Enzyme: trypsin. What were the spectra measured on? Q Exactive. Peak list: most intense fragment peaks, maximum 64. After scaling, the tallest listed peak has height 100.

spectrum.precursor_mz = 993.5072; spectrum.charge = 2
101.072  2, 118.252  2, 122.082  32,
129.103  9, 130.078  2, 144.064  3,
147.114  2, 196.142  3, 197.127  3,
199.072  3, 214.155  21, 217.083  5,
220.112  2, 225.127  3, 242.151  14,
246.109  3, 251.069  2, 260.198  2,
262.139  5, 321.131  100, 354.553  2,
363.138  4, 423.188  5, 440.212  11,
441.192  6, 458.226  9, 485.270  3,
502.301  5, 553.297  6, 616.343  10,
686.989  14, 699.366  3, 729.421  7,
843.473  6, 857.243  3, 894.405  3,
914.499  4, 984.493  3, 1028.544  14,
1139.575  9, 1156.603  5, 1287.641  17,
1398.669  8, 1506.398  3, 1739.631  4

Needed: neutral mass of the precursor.
From (m/z − 1.00728) × 2 we get 1985.000 Da.

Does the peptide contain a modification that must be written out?
None.

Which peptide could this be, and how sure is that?
1. QISELQMQNANLNNQLK (prob. 99%)

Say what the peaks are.
147.114 -> y(1) +K; 260.198 -> y(2) +L; 502.301 -> y(4) +NQ; 616.343 -> y(5) +N; 729.421 -> y(6) +L; 843.473 -> y(7) +N; 914.499 -> y(8) +A; 1028.544 -> y(9) +N; 1156.603 -> y(10) +Q; 1287.641 -> y(11) +M; 242.151 -> b(2) +QI; 458.226 -> b(4) +SE; 699.366 -> b(6) +LQ; 129.103 -> y(1)-H2O; 485.270 -> y(4)-NH3; 1139.575 -> y(10)-NH3; 1398.669 -> y(12)-NH3; 225.127 -> b(2)-NH3; 440.212 -> b(4)-H2O; 441.192 -> b(4)-NH3; 553.297 -> b(5)-H2O; 101.072 -> a(1); 214.155 -> a(2); 984.493 -> prec-H2O++; 199.072 -> internal SE-H2O; 217.083 -> internal SE

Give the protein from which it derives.
Uncharacterized protein (GSPATT00002875001, A0DR07), residues 170 to 186 (not unique: other genes encoding it, 1).